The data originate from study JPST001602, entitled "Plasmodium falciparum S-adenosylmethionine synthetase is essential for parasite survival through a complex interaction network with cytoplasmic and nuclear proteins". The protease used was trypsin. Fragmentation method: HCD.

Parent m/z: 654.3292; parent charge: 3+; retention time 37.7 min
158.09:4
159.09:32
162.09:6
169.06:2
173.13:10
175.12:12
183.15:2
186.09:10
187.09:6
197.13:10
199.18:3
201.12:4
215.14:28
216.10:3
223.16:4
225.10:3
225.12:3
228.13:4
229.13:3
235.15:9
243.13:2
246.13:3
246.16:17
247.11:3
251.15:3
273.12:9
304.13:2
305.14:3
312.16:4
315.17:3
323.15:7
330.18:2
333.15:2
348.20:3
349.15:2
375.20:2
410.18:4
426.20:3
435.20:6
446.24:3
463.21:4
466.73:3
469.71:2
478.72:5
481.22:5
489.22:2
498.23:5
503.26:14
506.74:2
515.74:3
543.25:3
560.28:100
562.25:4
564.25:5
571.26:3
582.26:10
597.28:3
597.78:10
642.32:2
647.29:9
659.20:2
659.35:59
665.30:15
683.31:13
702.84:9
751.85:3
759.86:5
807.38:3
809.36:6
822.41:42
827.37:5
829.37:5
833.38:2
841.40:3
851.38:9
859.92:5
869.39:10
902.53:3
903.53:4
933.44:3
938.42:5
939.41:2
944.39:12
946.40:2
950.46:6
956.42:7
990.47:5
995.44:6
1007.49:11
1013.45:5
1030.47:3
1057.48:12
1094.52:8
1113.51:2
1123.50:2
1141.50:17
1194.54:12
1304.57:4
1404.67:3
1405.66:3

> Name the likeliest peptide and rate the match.
EISLNPLHIDMTQMYR - very high

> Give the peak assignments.
158.09  y1-NH3
175.12  y1
215.14  a2
225.12  b2-H2O
243.13  b2
312.16  b3-H2O
597.28  y4
597.78  y9^2
702.84  y11^2
759.86  y12^2
829.37  y6
859.92  y14^2
944.39  y7
1057.48  y8
1194.54  y9
1404.67  y11
1405.66  y11 isotope
Another precursor seems to contribute: NAHSATTWSGQYVGGAEAR, charge 3, m/z 654.98; its peaks: b2 186.09, y2 246.16, b3 323.15, y3 375.20, b4 410.18, y4 446.24, b5 481.22, y5 503.26, y6 560.28, b6 582.26, y7 659.35, b7 683.31, y8 822.41, b8 869.39, b9 956.42, y10 1007.49, b10 1013.45, b11 1141.50, b12 1304.57